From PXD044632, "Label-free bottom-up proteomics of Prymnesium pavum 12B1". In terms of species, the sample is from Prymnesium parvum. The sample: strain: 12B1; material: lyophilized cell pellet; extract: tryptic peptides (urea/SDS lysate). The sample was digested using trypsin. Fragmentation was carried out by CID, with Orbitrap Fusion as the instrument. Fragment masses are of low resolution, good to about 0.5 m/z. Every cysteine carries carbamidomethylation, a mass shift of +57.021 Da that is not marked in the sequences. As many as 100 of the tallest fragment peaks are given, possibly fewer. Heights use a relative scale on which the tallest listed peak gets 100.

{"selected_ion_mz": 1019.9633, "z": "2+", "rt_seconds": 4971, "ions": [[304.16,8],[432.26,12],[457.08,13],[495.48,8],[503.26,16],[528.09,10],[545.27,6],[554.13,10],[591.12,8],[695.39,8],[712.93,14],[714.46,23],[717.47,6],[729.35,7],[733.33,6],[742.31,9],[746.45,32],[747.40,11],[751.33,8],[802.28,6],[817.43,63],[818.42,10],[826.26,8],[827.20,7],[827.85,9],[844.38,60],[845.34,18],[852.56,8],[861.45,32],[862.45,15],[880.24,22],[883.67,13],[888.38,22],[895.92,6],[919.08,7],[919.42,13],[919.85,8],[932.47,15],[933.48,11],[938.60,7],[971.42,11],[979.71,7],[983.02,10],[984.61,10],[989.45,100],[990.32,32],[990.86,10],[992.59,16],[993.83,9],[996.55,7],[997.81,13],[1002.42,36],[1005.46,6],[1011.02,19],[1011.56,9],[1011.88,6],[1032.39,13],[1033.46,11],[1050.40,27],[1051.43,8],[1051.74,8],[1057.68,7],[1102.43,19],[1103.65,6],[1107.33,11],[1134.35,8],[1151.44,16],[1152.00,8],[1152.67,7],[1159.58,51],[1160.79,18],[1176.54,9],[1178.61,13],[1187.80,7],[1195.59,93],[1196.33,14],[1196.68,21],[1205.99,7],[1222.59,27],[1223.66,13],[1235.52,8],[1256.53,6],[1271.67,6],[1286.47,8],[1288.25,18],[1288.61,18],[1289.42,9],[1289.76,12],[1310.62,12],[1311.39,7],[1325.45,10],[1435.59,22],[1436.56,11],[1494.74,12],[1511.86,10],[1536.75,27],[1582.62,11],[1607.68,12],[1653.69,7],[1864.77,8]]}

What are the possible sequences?
DGAAAAANSDPPLAPEEWEK (0.98)

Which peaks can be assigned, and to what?
y10 (1195.59), y6 (817.43), b10 (844.38), b14 (1222.59), y7 (888.38), prec-H2O 2+ (1011.02), b10 M+1 (845.34), b13 (1151.44), b14 M+1 (1223.66), b6 (457.08), y10-NH3 (1178.61), y11 (1310.62), y14 (1582.62), y6 M+1 (818.42), a19 (1864.77), b10-H2O (826.26), b9 (729.35), y15 (1653.69)

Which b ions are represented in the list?
b6, b9, b10, b13 and b14.

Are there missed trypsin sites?
No, none.

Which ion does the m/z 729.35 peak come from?
m/z: 729.35 | Ion: b9 | Description: the first 9 residues (DGAAAAANS), charge 1+

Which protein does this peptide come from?
GB1/RHD3-type G domain-containing protein (AB1Y20_023091, A0AB34JFR9), residues 401 to 420; number of other genes with the same peptide: 1.